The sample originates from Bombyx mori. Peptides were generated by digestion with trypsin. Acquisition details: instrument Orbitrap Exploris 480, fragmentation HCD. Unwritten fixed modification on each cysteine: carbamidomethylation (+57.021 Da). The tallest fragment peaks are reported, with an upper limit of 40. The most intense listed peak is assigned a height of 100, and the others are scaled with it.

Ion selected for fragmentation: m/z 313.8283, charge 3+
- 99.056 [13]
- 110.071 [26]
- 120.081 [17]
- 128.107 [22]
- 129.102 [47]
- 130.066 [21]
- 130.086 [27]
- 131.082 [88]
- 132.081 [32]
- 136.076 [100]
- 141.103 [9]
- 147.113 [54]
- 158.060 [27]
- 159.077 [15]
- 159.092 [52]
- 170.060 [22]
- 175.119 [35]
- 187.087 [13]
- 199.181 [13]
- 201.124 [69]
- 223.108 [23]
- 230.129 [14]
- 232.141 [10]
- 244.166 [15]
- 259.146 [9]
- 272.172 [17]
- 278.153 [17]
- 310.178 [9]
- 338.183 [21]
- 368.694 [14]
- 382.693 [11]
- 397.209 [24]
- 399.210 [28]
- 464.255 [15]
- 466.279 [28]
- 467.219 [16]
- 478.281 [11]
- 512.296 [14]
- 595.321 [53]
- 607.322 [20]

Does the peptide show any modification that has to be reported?
No reportable modification.

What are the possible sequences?
SAWEYRK, 95%

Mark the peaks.
129.102 (y1-H2O), 130.086 (y1-NH3), 131.082 (a2), 136.076 (imm. Y), 147.113 (y1), 159.077 (b2), 159.092 (imm. W), 382.693 (y5-NH3++), 466.279 (y3), 595.321 (y4)

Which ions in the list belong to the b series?
b2.

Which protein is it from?
alpha-glucosidase (BmMal2, D8KY55), residues 173 to 179.